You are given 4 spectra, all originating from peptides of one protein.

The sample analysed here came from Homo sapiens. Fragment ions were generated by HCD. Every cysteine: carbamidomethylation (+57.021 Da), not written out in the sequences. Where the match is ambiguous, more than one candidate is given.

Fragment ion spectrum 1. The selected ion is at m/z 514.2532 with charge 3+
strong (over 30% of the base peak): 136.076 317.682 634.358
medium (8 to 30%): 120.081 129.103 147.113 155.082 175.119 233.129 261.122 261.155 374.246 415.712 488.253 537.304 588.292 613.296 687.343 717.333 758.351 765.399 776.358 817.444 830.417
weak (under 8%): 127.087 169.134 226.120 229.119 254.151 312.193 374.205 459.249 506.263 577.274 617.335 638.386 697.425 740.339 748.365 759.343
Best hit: GPVSSQGYMPYLNK
Posterior probability: 99%
Explained peaks: y1+ at 147.113; y2+ at 261.155; y4+ at 537.304; y5+ at 634.358; y5++ at 317.682; y6+ at 765.399; b2+ at 155.082; b3+ at 254.151; b7+ at 613.296; b8+ at 776.358; y1-H2O+ at 129.103; y5-NH3+ at 617.335; y6-NH3+ at 748.365; b8-H2O+ at 758.351; a2+ at 127.087; internal PY-CO at 233.129; internal PY at 261.122; internal PYLN at 488.253; imm. Y at 136.076

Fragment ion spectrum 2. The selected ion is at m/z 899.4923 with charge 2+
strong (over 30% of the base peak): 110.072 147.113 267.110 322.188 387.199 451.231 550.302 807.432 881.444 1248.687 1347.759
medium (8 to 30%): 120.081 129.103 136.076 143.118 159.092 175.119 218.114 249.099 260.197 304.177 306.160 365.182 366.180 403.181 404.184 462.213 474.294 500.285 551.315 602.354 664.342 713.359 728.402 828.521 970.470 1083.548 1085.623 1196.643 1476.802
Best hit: AIHEVYQELIQDVLK
Posterior probability: 99%
Explained peaks: y1+ at 147.113; y2+ at 260.197; y4+ at 474.294; y5+ at 602.354; y7+ at 828.521; y9+ at 1085.623; y10+ at 1248.687; y11+ at 1347.759; y12+ at 1476.802; y13++ at 807.432; b3+ at 322.188; b4+ at 451.231; b5+ at 550.302; b6+ at 713.359; b8+ at 970.470; b9+ at 1083.548; b10+ at 1196.643; y1-H2O+ at 129.103; b3-H2O+ at 304.177; internal HE-H2O at 249.099; internal HE at 267.110; internal HEV at 366.180; imm. H at 110.072; imm. Y at 136.076

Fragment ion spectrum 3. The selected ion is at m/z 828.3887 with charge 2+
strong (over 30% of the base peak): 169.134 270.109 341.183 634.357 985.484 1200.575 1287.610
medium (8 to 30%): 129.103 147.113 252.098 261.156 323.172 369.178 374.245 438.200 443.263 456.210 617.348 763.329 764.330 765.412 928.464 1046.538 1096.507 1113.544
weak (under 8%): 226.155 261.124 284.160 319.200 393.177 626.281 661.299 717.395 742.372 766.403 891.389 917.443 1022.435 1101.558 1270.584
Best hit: DGPVSSQGYMPYLNK
Posterior probability: 99%
Explained peaks: y1+ at 147.113; y2+ at 261.156; y3+ at 374.245; y5+ at 634.357; y7+ at 928.464; y8+ at 985.484; y9+ at 1113.544; y10+ at 1200.575; y11+ at 1287.610; y13++ at 742.372; b3+ at 270.109; b4+ at 369.178; b5+ at 456.210; b9+ at 891.389; b10+ at 1022.435; y1-H2O+ at 129.103; y9-NH3+ at 1096.507; y11-NH3+ at 1270.584; b3-H2O+ at 252.098; b5-H2O+ at 438.200; a4+ at 341.183; internal PY at 261.124; internal PVS at 284.160

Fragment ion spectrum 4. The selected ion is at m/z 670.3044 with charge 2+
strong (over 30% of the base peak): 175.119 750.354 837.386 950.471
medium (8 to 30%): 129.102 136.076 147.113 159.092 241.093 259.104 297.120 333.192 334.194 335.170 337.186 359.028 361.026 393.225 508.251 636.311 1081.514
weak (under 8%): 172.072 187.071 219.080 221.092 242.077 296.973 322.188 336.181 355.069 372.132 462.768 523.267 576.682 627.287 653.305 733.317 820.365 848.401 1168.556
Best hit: GNSMLSNQDAFR
Posterior probability: 99%
Explained peaks: y1+ at 175.119; y2+ at 322.188; y3+ at 393.225; y4+ at 508.251; y5+ at 636.311; y6+ at 750.354; y7+ at 837.386; y8+ at 950.471; y9+ at 1081.514; b2+ at 172.072; b3+ at 259.104; y7-NH3+ at 820.365; b3-H2O+ at 241.093; b3-NH3+ at 242.077; b4-H2O+ at 372.132; internal DA at 187.071; internal SM at 219.080

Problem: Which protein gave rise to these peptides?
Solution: Differentially expressed in FDCP 6 homolog (DEF6, Q9H4E7).

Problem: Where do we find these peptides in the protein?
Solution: DGPVSSQGYMPYLNK (60-74), GPVSSQGYMPYLNK (61-74), GNSMLSNQDAFR (109-120), AIHEVYQELIQDVLK (205-219).

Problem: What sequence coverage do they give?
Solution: Out of 631 residues, 42; that is 7%.